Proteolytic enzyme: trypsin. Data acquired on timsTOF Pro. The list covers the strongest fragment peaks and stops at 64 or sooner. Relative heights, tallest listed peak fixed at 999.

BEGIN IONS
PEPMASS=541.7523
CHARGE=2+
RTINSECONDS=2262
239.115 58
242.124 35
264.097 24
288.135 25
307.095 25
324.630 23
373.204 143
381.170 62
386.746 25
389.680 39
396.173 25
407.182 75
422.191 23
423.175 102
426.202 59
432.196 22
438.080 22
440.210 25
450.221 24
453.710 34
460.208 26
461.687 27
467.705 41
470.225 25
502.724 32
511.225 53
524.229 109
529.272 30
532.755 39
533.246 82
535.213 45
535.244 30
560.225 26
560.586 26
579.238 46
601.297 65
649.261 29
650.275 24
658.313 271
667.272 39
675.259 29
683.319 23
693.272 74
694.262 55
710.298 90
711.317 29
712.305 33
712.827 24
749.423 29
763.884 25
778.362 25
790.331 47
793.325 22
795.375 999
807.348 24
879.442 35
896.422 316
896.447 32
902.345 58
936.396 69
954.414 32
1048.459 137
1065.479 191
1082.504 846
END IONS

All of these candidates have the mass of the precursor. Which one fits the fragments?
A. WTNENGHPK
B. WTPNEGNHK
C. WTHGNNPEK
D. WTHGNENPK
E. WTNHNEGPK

Pick C, WTHGNNPEK. Totals of matched b and y ions: 4 for A, 4 for B, 9 for C, 6 for D and 4 for E.

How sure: secure
Explained peaks:
internal TH: 239.115
b2: 288.135
y3: 373.204
y7-NH3++: 389.680
b3-H2O: 407.182
internal HGNN: 423.175
y8-NH3++: 440.210
y4-NH3: 470.225
p-H2O++: 532.755
p-NH3++: 533.246
b5-NH3: 579.238
y5: 601.297
y6: 658.313
b6-NH3: 693.272
b6: 710.298
y7-NH3: 778.362
b7-NH3: 790.331
y7: 795.375
b7: 807.348
y8: 896.422
b8: 936.396
p: 1082.504